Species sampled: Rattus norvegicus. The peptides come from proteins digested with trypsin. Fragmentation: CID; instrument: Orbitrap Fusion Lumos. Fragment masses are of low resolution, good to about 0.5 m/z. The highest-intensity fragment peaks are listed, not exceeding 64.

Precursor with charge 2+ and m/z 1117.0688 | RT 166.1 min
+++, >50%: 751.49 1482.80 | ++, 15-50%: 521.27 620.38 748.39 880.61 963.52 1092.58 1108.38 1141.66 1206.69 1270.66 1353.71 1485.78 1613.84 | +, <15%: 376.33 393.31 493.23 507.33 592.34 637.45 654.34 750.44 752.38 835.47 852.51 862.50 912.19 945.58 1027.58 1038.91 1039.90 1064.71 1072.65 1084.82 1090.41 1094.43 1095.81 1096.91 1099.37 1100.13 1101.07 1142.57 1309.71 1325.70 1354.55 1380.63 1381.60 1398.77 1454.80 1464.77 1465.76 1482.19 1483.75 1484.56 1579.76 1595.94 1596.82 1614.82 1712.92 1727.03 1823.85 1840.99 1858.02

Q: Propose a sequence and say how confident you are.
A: [TMT6plex]-YQVQSQENFEPFMK[TMT6plex]
Confidence in the match: 0.99

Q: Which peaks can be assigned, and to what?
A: {"376.33": "y1", "393.31": "b1", "493.23": "a2", "507.33": "y2", "521.27": "b2", "592.34": "a3", "620.38": "b3", "637.45": "y3-NH3", "654.34": "y3", "748.39": "b4", "751.49": "y4", "752.38": "y4 iso1", "835.47": "b5", "862.50": "y5-H2O", "880.61": "y5", "945.58": "b6-H2O", "963.52": "b6", "1027.58": "y6", "1092.58": "b7", "1108.38": "precursor-H2O²⁺", "1141.66": "y7", "1142.57": "y7 iso1", "1206.69": "b8", "1270.66": "y8", "1325.70": "a9", "1353.71": "b9", "1354.55": "b9 iso1", "1380.63": "y9-H2O", "1398.77": "y9", "1454.80": "a10", "1464.77": "b10-H2O", "1465.76": "b10-NH3", "1482.80": "b10", "1483.75": "b10 iso1", "1485.78": "y10", "1579.76": "b11", "1595.94": "y11-H2O", "1596.82": "y11-NH3", "1613.84": "y11", "1614.82": "y11 iso1", "1712.92": "y12", "1823.85": "y13-NH3", "1840.99": "y13", "1858.02": "b13"}

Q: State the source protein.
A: Fatty acid-binding protein, liver (Fabp1, P02692), residues 7 to 20.

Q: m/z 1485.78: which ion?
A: Identity of m/z 1485.78: y10 - the last 10 residues (SQENFEPFMK), charge 1+.

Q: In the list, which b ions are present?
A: b1, b2, b3, b4, b5, b6, b7, b8, b9, b10, b11 and b13.

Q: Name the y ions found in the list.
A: y1, y2, y3, y4, y5, y6, y7, y8, y9, y10, y11, y12 and y13.